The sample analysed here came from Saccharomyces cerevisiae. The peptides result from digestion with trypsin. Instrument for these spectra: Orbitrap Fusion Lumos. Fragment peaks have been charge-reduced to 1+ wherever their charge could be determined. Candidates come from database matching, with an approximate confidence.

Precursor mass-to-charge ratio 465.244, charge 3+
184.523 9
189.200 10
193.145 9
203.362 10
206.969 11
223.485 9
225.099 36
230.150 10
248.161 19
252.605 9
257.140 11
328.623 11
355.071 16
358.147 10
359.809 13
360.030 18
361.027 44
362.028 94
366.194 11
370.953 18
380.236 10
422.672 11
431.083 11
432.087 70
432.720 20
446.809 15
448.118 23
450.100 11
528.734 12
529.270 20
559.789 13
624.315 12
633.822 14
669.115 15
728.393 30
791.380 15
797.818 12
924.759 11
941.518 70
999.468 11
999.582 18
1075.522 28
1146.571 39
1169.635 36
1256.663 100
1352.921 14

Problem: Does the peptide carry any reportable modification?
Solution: No modification to report.

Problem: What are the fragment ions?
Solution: 225.099 -> b2, 230.150 -> y2-H2O, 248.161 -> y2, 529.270 -> b10-H2O(2+), 624.315 -> b12(2+), 728.393 -> y7, 941.518 -> y9, 1075.522 -> b10, 1146.571 -> b11, 1169.635 -> y11, 1256.663 -> y12

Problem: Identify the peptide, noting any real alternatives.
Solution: {"HSIDGRPPSQATK": 0.99}

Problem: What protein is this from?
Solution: Triacylglycerol lipase 4 (TGL4, P36165), residues 876 to 888.

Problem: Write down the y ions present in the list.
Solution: y2, y7, y9, y11 and y12.

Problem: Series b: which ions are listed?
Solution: b2, b10, b11 and b12.